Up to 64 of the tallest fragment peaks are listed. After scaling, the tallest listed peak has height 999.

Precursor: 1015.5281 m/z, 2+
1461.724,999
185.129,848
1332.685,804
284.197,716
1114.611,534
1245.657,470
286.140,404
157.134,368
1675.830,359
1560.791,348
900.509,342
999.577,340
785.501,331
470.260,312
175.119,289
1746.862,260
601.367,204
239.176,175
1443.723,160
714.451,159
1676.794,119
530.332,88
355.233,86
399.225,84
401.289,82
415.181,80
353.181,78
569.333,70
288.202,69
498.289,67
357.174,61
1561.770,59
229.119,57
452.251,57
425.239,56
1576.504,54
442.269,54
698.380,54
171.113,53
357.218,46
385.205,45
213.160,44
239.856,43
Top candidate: ALVADVESMDVDALAEIIR
P(correct): 0.99
Formula: C87H148N22O31S
Monoisotopic mass: 2029.0402 Da
Mass error: +0.7 ppm
Share of listed intensity explained: 92%
Cleavages seen: 17 of 18
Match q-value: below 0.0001
Observed mass: 2029.042 Da
Order not fixed by the main ion series: A1-L2
Labelled peaks: 175.119 = y1; 288.202 = y2; 401.289 = y3; 530.332 = y4; 601.367 = y5; 714.451 = y6; 785.501 = y7; 900.509 = y8; 999.577 = y9; 1114.611 = y10; 1245.657 = y11; 1332.685 = y12; 1461.724 = y13; 1560.791 = y14; 1675.830 = y15; 1746.862 = y16; 185.129 = b2; 284.197 = b3; 355.233 = b4; 470.260 = b5; 569.333 = b6; 698.380 = b7; 1443.723 = y13-H2O; 452.251 = b5-H2O; 157.134 = a2; 442.269 = a5; 171.113 = internal-VA; 213.160 = internal-LV; 229.119 = internal-VE; 286.140 = internal-VAD; 385.205 = internal-VADV; 399.225 = internal-LVAD; 415.181 = internal-ADVE

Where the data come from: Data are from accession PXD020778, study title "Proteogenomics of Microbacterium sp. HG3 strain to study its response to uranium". organism=Microbacterium sp. The sample: strain: HG3. Peptides were generated by digestion with trypsin. Which instrument? Q Exactive HF.